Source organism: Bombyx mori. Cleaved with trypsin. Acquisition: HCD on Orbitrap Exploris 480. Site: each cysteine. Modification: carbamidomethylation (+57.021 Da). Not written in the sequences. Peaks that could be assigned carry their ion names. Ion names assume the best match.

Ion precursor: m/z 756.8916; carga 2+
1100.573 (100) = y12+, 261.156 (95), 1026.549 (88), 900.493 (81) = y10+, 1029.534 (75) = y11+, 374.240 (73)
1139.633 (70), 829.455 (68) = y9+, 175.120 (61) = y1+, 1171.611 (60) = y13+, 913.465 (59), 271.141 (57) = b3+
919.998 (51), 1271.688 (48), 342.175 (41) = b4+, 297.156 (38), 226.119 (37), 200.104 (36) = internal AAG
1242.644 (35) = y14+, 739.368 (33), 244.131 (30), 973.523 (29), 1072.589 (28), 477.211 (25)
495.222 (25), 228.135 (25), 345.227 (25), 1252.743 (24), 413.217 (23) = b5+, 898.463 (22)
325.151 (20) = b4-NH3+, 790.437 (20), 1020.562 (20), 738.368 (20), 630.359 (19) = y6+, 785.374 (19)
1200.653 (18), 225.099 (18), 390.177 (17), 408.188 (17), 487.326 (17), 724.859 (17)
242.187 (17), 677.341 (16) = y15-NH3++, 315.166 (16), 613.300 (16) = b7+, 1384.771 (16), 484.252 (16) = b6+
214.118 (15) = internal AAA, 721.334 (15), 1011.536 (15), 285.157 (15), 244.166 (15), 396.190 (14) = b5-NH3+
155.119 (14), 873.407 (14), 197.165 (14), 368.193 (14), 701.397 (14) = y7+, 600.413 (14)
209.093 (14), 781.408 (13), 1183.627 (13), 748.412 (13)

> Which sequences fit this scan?
AAQAAAEAAGAAAEALR
Posterior probability: 99%
Could also be: n/a
Looks chimeric with: KLAQVEEDLILNK/2 at m/z 756.93, with b2+ 242.19, y2+ 261.16, y3+ 374.24, y4+ 487.33, y5+ 600.41, b8+ 913.47, y8+ 973.52, b9+ 1026.55, y9+ 1072.59, b10+ 1139.63, y10+ 1200.65, y11+ 1271.69, y12+ 1384.77